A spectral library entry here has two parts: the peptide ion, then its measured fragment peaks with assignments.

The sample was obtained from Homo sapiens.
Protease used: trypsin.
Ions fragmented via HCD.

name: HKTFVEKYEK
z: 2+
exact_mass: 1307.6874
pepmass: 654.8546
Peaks
(101.0719; 8.4) | (102.0558; 11.5) (E immonium) | (110.0720; 100.0) (H immonium) | (119.0821; 12.2) | (120.0817; 1.6) (F immonium) | (129.1029; 93.5) (y1-H2O) | (130.0869; 8.4) (y1-NH3) | (134.0452; 12.2)
(136.0762; 6.0) (Y immonium) | (138.0668; 5.3) | (147.1135; 15.0) (y1) | (155.0932; 1.6) | (166.0627; 1.7) | (171.0775; 3.5) | (175.1193; 14.1) | (187.1453; 5.0)
(195.0778; 2.0) | (195.1141; 2.0) | (205.0825; 9.1) | (213.0882; 4.8) | (215.1398; 2.0) | (221.1301; 3.5) (int TF-CO) | (229.1184; 2.9) (int VE) | (231.0988; 5.1)
(231.1249; 3.6) | (240.1352; 16.0) | (248.1514; 20.9) (b2-H2O) | (249.1255; 7.5) (int TF) | (258.1459; 15.7) (y2-H2O) | (262.0863; 2.0) | (266.1623; 35.3) (b2) | (276.1567; 8.7) (y2)
(283.1412; 1.8) | (284.1254; 3.4) | (285.1346; 7.3) | (305.1736; 5.0) | (310.1780; 3.4) | (311.1818; 5.8) | (328.1170; 3.4) | (331.1895; 3.6)
(343.2003; 1.6) | (344.2025; 4.0) | (348.1948; 4.9) (int TFV) | (354.2169; 5.8) | (357.2166; 1.6) (int VEK) | (367.2071; 6.1) (b3) | (382.2110; 4.9) | (403.1982; 1.8)
(421.2090; 6.0) (y3-H2O) | (422.2177; 5.1) | (439.2212; 12.2) (y3) | (440.2343; 5.6) | (442.1930; 7.1) | (453.2857; 1.9) | (460.2076; 1.6) | (469.2054; 1.6)
(470.2643; 4.5) | (477.2405; 3.9) (int TFVE) | (481.2812; 1.8) | (510.3075; 5.1) | (517.2805; 4.3) (b8++) | (533.7216; 1.6) | (549.3075; 1.6) (y4-H2O) | (567.3188; 10.0) (y4)
(581.8013; 4.5) (b9++) | (586.3257; 5.5) (y9++) | (594.2506; 1.5) | (605.3310; 4.1) | (610.2915; 4.1) | (613.3520; 5.2) (b5) | (637.3765; 4.4) | (638.3666; 7.1)
(645.8481; 12.7) (p-H2O++) | (649.3256; 1.7) | (696.3583; 7.1) (y5) | (725.3112; 4.3) | (742.3923; 5.6) (b6) | (750.3793; 6.4) | (751.3929; 4.2) | (768.3941; 10.3)
(785.3907; 3.4) | (786.3865; 4.3) | (795.4299; 4.5) (y6) | (796.4133; 4.3) | (855.3641; 1.6) | (870.4814; 4.3) (b7) | (878.4738; 1.6) | (897.4357; 8.1)
(915.4271; 4.5) | (938.3948; 1.7) | (942.4968; 16.5) (y7) | (955.4093; 1.8) | (956.4188; 2.0) | (1015.5356; 1.9) (b8-H2O) | (1025.5364; 7.3) (y8-H2O) | (1033.5586; 1.8) (b8)
(1043.5437; 52.8) (y8) | (1045.4958; 7.3) | (1162.5977; 3.5) (b9) | (1171.6372; 11.1) (y9)
Confidence: confident

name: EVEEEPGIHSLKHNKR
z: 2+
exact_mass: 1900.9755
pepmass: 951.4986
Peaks
(102.0558; 5.8) (a1) | (110.0720; 6.6) (H immonium) | (115.0874; 1.2) | (129.1027; 2.4) | (168.3107; 1.2) | (175.1198; 23.5) (y1) | (177.9222; 1.5) | (183.1141; 5.7)
(196.0652; 1.3) | (197.4353; 1.7) | (201.1247; 7.4) (a2) | (211.1097; 4.7) (b2-H2O) | (229.1196; 3.1) (b2) | (241.0826; 8.2) (int EE-H2O) | (259.0935; 13.6) (int EE) | (340.1519; 2.7) (b3-H2O)
(358.1612; 2.9) (b3) | (370.1282; 3.1) (int EEE-H2O) | (388.1366; 3.0) (int EEE) | (405.2273; 2.7) (int PGIH) | (417.2598; 5.8) (y3) | (443.1924; 1.3) | (469.1919; 2.5) (b4-H2O) | (487.2087; 2.6) (b4)
(510.2990; 5.9) (y8++) | (546.4786; 1.5) | (554.3177; 19.8) (y4) | (577.2540; 2.5) | (605.3515; 1.7) | (616.2477; 5.3) (b5) | (626.3183; 1.8) | (634.8743; 6.6) (y11-H2O++)
(643.8777; 59.4) (y11++) | (682.4112; 8.2) (y5) | (685.3771; 2.3) | (699.3917; 4.9) (y12-H2O++) | (699.8903; 5.6) (y12-NH3++) | (708.4018; 5.5) (y12++) | (708.8950; 2.4) | (772.9190; 2.0) (y13++)
(773.4200; 5.1) | (788.3442; 1.6) | (795.4987; 7.4) (y6) | (820.8978; 7.3) | (828.9257; 2.0) (y14-NH3++) | (837.4453; 5.8) (y14++) | (840.4534; 1.6) | (842.5261; 2.2)
(843.4822; 2.5) | (865.5027; 1.9) (y7-NH3) | (868.9338; 2.5) | (877.9349; 6.1) | (881.9183; 2.4) | (882.5333; 18.6) (y7) | (884.5522; 6.5) | (887.4856; 2.1)
(887.9671; 1.9) | (889.9391; 15.3) | (890.4354; 32.5) | (890.9261; 12.7) | (898.9460; 87.9) | (933.9908; 1.5) | (934.4805; 6.3) | (935.3591; 5.3)
(938.4108; 1.9) | (942.4944; 28.7) (p-H2O++) | (942.9938; 44.4) (p-NH3++) | (958.5735; 7.0) | (1003.5397; 2.8) | (1017.4871; 2.2) | (1018.4830; 2.4) | (1019.5969; 17.0) (y8)
(1042.5376; 2.8) | (1060.5665; 100.0) | (1112.6068; 1.7) | (1286.7504; 27.9) (y11) | (1349.6881; 2.0) | (1727.8856; 2.5) (b15)
Confidence: confident

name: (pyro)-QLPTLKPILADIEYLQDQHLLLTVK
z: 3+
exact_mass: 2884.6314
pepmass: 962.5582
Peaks
(101.0719; 22.4) (Q immonium) | (102.0560; 13.0) (E immonium) | (110.0722; 24.9) (H immonium) | (119.0503; 11.3) | (120.0816; 48.2) | (129.0669; 11.7) | (129.1031; 90.6) (y1-H2O) | (130.0870; 43.5) (y1-NH3)
(136.0765; 97.3) (Y immonium) | (138.0560; 12.0) | (147.1137; 64.1) (y1) | (171.1137; 35.9) (int PT-CO) | (173.1302; 11.5) (int TV-CO) | (175.1199; 15.2) | (181.0980; 51.6) (int PT-H2O) | (183.1503; 37.8) (int LP-CO)
(197.1294; 23.5) (a2) | (199.1086; 48.0) (int PT) | (201.1245; 32.5) (int TV) | (211.1455; 34.4) (int LP) | (215.1407; 13.6) (int TL) | (226.1204; 17.1) | (228.1360; 12.6) | (229.1196; 15.7) (int DI)
(242.1514; 15.5) (int LQ) | (242.1881; 24.6) (int LK) | (243.1334; 21.3) (int IE) | (244.0948; 12.2) (int QD) | (246.1827; 29.2) (y2) | (284.1989; 13.2) | (294.1828; 30.6) (a3) | (300.1580; 17.8) (int LAD)
(312.1941; 13.3) (int LPT) | (322.1780; 13.5) (b3) | (324.2298; 18.4) (int PIL) | (347.2304; 45.8) (y3) | (357.1785; 7.4) (int LQD) | (358.1642; 13.1) (int DIE) | (395.2294; 11.8) (a4) | (405.2153; 100.0) (b4-H2O)
(423.2258; 72.0) (b4) | (440.2896; 29.9) (int PTLK) | (452.3264; 7.4) (int LKPI) | (460.3156; 35.2) (y4) | (475.2924; 27.3) | (490.3045; 13.7) | (492.2739; 7.1) | (510.2951; 26.3) (int PILAD)
(518.2988; 51.9) (b5-H2O) | (536.3116; 18.5) (b5) | (573.3970; 25.1) (y5) | (587.3530; 14.4) (b11++) | (589.3425; 14.7) (y10-NH3++) | (589.8416; 15.2) (y10-NH3++ iso1) | (607.3217; 11.5) | (638.3974; 26.8)
(654.3867; 16.3) (y11++) | (686.4836; 22.6) (y6) | (705.3505; 7.2) | (735.3800; 16.3) | (735.9245; 18.8) (y12++) | (736.4169; 17.2) | (751.4737; 12.1) | (752.4306; 14.6)
(763.5097; 12.6) | (780.3448; 18.0) | (823.5537; 24.4) (y7) | (837.4620; 21.1) | (848.4458; 14.4) | (874.5380; 17.6) (b8) | (880.5139; 16.4) | (882.4846; 13.0)
(893.4302; 14.5) | (915.4887; 16.2) | (916.4789; 12.3) | (934.5836; 11.6) (y8-NH3) | (950.5273; 12.9) | (951.5912; 19.0) (y8) | (983.5097; 15.7) | (1044.5765; 12.5)
(1066.6289; 46.9) (y9) | (1111.6313; 43.5) (y19++) | (1112.1310; 70.4) (y19++ iso1) | (1157.1240; 7.1) (b20++) | (1157.6356; 24.5) | (1173.6935; 81.9) (b11) | (1176.1658; 12.5) | (1177.6736; 21.8) (y10-NH3)
(1178.6608; 16.9) | (1194.6940; 48.2) (y10) | (1196.6720; 13.5) | (1213.6676; 12.2) (b21++) | (1253.6521; 10.9) | (1270.7128; 7.1) | (1307.7736; 29.5) (y11) | (1312.2369; 12.1) (b23-NH3++)
(1415.8234; 22.4) (b13) | (1416.8198; 26.4) (b13 iso1) | (1470.8228; 19.8) (y12) | (1599.8762; 15.8) (y13)
Confidence: confident

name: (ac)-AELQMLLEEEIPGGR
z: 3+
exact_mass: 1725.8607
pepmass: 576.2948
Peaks
(101.0716; 7.3) (Q immonium) | (102.0557; 33.4) (E immonium) | (104.0535; 9.5) (M immonium) | (110.0718; 5.7) | (114.0556; 13.4) (b1) | (120.0813; 38.8) | (127.0871; 3.9) | (129.0663; 3.8)
(129.1027; 15.7) | (130.0503; 4.1) | (130.0653; 2.9) | (130.0867; 8.3) | (136.0761; 27.8) | (143.1182; 3.4) | (147.1132; 14.6) | (155.0818; 3.3)
(158.0931; 3.4) (y1-NH3) | (159.0921; 4.2) | (167.0822; 3.4) | (169.0976; 4.5) | (173.1290; 6.3) | (175.1193; 18.6) (y1) | (183.1133; 3.1) | (186.1241; 11.0)
(187.0717; 3.7) | (187.1082; 3.1) | (187.1445; 6.0) | (193.6114; 17.2) (y4++) | (197.1290; 5.0) | (199.1811; 4.9) | (201.1237; 9.7) | (211.1446; 2.9)
(213.0872; 3.1) | (215.1396; 14.6) | (216.0987; 4.2) | (217.0826; 3.0) | (217.1369; 5.4) | (218.1505; 2.9) | (221.6184; 7.6) | (225.1240; 3.5)
(227.1758; 3.9) | (229.1196; 5.1) | (230.1140; 3.7) | (231.0982; 3.5) | (233.1656; 3.4) | (234.1456; 6.9) | (241.0823; 7.7) | (242.1504; 11.2)
(243.0981; 25.8) (b2) | (243.1341; 9.7) | (245.1321; 4.9) | (249.1605; 3.7) | (259.0932; 8.0) | (260.1070; 3.1) | (260.1979; 3.4) | (263.1396; 4.3)
(289.1624; 8.8) (y3) | (307.1425; 3.7) | (316.1678; 5.6) | (328.1867; 5.8) (a3) | (335.1359; 4.3) | (344.1608; 4.9) | (353.1834; 3.8) (int ELQ-H2O) | (355.0709; 6.1)
(356.1832; 14.5) (b3) | (369.1889; 9.9) (y4-NH3) | (371.1933; 4.8) (int ELQ) | (373.1893; 5.1) (int LQM) | (375.2362; 6.0) | (386.2153; 100.0) (y4) | (400.0932; 6.1) | (404.2504; 3.0)
(484.2430; 15.2) (b4) | (491.2860; 6.3) | (499.2984; 13.4) (y5) | (502.2321; 3.0) (int ELQM) | (559.3070; 3.4) | (591.3197; 3.9) | (615.2783; 19.4) (b5) | (628.3414; 14.0) (y6)
(633.3219; 3.1) | (638.3542; 8.8) | (678.3547; 6.7) | (695.8362; 4.7) | (704.4061; 5.7) | (705.3531; 3.0) | (728.2211; 5.0) | (728.3624; 10.1) (b6)
(735.8638; 7.0) | (746.4138; 3.9) | (757.3860; 10.6) (y7) | (767.3930; 9.9) | (817.4859; 5.0) | (859.2613; 3.2) | (860.2578; 4.0) | (866.4649; 2.9)
(886.4301; 13.1) (y8) | (924.6146; 4.0) | (999.5125; 8.0) (y9) | (1112.5938; 3.8) (y10)
Confidence: confident